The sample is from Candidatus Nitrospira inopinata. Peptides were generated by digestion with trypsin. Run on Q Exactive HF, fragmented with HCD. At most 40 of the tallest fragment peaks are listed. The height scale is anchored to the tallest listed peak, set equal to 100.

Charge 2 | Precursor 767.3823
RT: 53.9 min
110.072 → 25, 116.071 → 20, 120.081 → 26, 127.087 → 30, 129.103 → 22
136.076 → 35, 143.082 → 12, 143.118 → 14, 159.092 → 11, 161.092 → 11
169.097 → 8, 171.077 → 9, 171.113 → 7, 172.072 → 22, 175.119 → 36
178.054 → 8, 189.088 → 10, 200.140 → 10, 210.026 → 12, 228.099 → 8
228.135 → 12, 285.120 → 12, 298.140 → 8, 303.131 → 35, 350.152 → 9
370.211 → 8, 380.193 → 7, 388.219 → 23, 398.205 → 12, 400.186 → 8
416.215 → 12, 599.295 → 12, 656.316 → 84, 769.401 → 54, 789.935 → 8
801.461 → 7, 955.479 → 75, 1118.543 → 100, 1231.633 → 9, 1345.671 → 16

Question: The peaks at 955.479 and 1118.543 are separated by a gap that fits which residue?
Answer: A difference of 163.064 is observed; it matches tyrosine (Y), residue mass 163.063.

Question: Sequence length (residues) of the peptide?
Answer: The peptide is 14 residues long.

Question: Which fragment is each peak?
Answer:
- imm. F, 120.081
- imm. Y, 136.076
- internal-GI-CO, 143.118
- imm. W, 159.092
- a2, 161.092
- b2-H2O, 171.077
- internal-GI, 171.113
- y1, 175.119
- b2, 189.088
- b3-H2O, 228.099
- internal-GGI, 228.135
- b4-H2O, 285.120
- b4, 303.131
- internal-YW, 350.152
- a5, 388.219
- b5-H2O, 398.205
- b5, 416.215
- y5, 599.295
- y6, 656.316
- y7, 769.401
- y8, 955.479
- y9, 1118.543
- y10, 1231.633
- y12, 1345.671

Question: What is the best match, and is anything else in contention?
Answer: STGGIYWIGGFGYR
Assignment confidence: very high, 99%

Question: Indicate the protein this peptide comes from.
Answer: Putative Outer membrane efflux protein (NITINOP_0490, A0A0S4KQM6), residues 366 to 379.

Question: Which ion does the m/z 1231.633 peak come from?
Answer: It is y10 at m/z 1231.633: the last 10 residues (IYWIGGFGYR), charge 1+.

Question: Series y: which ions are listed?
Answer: y1, y5, y6, y7, y8, y9, y10 and y12.

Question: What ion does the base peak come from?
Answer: It is y9 at m/z 1118.543: the last 9 residues (YWIGGFGYR), charge 1+.